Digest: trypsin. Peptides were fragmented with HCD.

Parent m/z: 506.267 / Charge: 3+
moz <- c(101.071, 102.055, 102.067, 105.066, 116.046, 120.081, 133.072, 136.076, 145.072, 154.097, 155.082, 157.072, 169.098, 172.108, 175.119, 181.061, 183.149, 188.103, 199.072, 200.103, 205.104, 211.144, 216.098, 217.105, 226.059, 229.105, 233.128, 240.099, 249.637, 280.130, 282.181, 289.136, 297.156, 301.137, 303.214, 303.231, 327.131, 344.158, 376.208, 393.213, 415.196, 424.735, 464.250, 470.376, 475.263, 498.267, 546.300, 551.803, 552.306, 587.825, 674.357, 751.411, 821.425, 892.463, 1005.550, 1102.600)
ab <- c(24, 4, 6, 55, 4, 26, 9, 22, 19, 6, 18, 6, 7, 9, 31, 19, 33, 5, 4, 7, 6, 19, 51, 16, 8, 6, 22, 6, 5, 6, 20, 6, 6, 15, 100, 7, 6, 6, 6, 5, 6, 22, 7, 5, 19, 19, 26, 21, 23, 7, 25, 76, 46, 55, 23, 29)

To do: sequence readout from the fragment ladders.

The precursor appears at m/z 506.267 with charge 3+; its neutral mass is 1515.779 Da.

Start at 19.018 (water plus a proton) and follow the y series from the C-terminus:
y1 175.119: +156.101 = R
y2 303.214: +128.095 = K
y4 475.263: +172.049 = possibly D + G (order not shown)
y5 546.300: +71.037 = A
y6 674.357: +128.057 = Q
y7 821.425: +147.068 = F
y8 892.463: +71.038 = A
y9 1005.550: +113.087 = L/I
y10 1102.600: +97.050 = P
From the last y ion to the whole peptide (MH+): 414.19 = a stretch of undetermined residues

b series, N-terminal end first, starting from the mass of a proton (1.007):
b2 216.098: +215.091 = possibly N + T, or Q + S (order not shown)
b3 344.158: +128.060 = Q
b4 415.196: +71.038 = A

What the steps support is [gap 215.091]QAPLAFQA[gap 172.049]KR; they leave the rest open. Read L as L or I.

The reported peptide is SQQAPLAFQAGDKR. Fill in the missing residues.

Gap 215.091 -> SQ (215.091)
Gap 172.049 -> GD (172.048)
The peptide's calculated mass is 1515.779 Da.

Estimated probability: 99%
Interpreted peaks:
m/z 175.119: y_1
m/z 303.214: y_2
m/z 475.263: y_4
m/z 546.300: y_5
m/z 674.357: y_6
m/z 821.425: y_7
m/z 892.463: y_8
m/z 1005.550: y_9
m/z 1102.600: y_10
m/z 551.803: y_10^2
m/z 216.098: b_2
m/z 344.158: b_3
m/z 415.196: b_4
m/z 199.072: b_2-NH3
m/z 327.131: b_3-NH3
m/z 188.103: a_2
m/z 169.098: AP internal
m/z 172.108: QA-CO internal
m/z 183.149: PL-CO internal
m/z 200.103: QA internal
m/z 211.144: PL internal
m/z 282.181: APL internal
m/z 297.156: QAP internal
m/z 101.071: imm(Q)
m/z 120.081: imm(F)
m/z 552.306: y_10^2+i